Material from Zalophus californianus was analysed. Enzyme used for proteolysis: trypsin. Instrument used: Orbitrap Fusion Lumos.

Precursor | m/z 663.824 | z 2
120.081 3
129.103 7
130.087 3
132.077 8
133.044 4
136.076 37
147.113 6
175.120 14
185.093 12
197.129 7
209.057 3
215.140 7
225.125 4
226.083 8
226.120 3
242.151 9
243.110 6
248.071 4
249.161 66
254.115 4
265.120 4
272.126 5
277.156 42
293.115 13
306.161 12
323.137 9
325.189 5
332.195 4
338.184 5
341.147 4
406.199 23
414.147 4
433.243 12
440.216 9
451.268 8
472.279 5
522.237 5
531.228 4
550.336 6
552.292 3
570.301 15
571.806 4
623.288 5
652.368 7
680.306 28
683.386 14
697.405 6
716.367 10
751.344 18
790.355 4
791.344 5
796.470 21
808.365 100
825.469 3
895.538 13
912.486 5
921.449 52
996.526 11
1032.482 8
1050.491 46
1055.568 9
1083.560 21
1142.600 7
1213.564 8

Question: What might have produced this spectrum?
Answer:
- LYEIGAGTSEMR, 0.99

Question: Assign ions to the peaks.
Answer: 136.076 Y immonium, 175.120 y1, 242.151 internal-IGA, 249.161 a2, 265.120 internal-YE-CO, 277.156 b2, 293.115 internal-YE, 306.161 y2, 406.199 b3, 522.237 y4, 623.288 y5, 680.306 y6, 751.344 y7, 790.355 y8-H2O, 791.344 y8-NH3, 808.365 y8, 921.449 y9, 1032.482 y10-H2O, 1050.491 y10, 1213.564 y11
Another precursor seems to contribute: NQSGNQFVLYR [z=2] - 243.110 b2, 338.184 y2, 451.268 y3, 550.336 y4, 697.405 y5, 825.469 y6, 996.526 y8, 1083.560 y9